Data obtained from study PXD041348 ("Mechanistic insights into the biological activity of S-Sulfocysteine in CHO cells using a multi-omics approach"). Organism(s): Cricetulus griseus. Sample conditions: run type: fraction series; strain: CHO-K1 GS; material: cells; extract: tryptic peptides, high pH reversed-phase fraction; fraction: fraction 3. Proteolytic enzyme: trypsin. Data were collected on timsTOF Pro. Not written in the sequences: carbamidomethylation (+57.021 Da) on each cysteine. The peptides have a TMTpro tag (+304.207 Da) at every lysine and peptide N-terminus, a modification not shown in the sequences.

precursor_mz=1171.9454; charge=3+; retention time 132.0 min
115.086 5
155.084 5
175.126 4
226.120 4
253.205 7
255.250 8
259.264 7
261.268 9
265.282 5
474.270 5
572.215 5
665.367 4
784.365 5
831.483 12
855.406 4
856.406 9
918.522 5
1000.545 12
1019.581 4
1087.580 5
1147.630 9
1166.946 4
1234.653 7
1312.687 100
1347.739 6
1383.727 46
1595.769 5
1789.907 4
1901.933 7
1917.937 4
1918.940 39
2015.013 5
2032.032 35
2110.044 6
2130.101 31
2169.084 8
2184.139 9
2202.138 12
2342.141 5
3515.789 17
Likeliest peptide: QGLDISTQSLGPCQEIVAPGASPASASLTTPR [fairly high]
Chemical formula: C143[13C]7H250N40[15N]2O52S | Theoretical neutral mass: 3512.8106 Da | Mass error: +1.1 ppm | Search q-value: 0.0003 | Measured neutral mass: 3512.814 Da
Peak assignments: internal APG at 226.120, y4+ at 474.270, b5+ at 831.483, b6+ at 918.522, y10+ at 1000.545, b7+ at 1019.581, y11+ at 1087.580, b8+ at 1147.630, b9+ at 1234.653, y14+ at 1312.687, b10+ at 1347.739, y15+ at 1383.727, b14+ at 1789.907, b15-NH3+ at 1901.933, b15+ at 1918.940, b16-NH3+ at 2015.013, b16+ at 2032.032, y21+ at 2110.044, b18-H2O+ at 2184.139, b18+ at 2202.138